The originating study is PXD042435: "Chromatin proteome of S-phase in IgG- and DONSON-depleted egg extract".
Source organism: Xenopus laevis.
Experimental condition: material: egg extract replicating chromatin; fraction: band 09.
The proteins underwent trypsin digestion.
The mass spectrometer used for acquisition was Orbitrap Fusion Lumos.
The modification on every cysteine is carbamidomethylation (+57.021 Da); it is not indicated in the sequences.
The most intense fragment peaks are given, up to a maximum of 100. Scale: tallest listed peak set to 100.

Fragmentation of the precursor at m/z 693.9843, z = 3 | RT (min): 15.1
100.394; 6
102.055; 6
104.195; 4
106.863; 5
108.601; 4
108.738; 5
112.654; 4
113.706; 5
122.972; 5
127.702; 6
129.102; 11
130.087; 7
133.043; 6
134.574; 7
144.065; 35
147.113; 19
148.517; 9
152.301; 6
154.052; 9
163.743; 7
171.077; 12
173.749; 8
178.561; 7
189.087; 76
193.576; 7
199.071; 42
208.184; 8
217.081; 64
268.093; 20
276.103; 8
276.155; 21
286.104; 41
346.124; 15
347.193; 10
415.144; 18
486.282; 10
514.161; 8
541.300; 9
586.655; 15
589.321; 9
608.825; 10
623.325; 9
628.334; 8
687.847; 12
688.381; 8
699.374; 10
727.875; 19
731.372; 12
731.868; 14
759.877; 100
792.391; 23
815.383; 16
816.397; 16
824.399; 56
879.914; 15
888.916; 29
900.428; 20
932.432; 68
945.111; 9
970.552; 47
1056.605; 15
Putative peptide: DTSEEGSEM[+15.9949]QPGKVELAEK (almost certain, 99%)
PTMs: oxidation on M9; Formula: C84H138N22O37S; Precursor error: -0.2 ppm; Share of listed intensity explained: 70%; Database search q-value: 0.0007; Stretches of unproven order: D1-T2, M9-Q10, P11-K13, E15-L16
Annotation: y1 at 147.11; y2 at 276.16; y3 at 347.19; y5 at 589.32; y6 at 688.38; y9 at 970.55; y11^2+ at 623.33; y12^2+ at 687.85; y13^2+ at 731.37; y14^2+ at 759.88; y15^2+ at 824.40; y16^2+ at 888.92; y17^2+ at 932.43; b2 at 217.08; y1-18 at 129.10; y1-17 at 130.09; y10-17^2+ at 541.30; y14-64^2+ at 727.88; y15-18^2+ at 815.38; y16-18^2+ at 879.91; b2-18 at 199.07; b3-18 at 286.10; b4-18 at 415.14; a2 at 189.09; M[+15.9949]Q internal at 276.10; SEE internal at 346.12; Imm-E at 102.06; y13^2+ M+1 at 731.87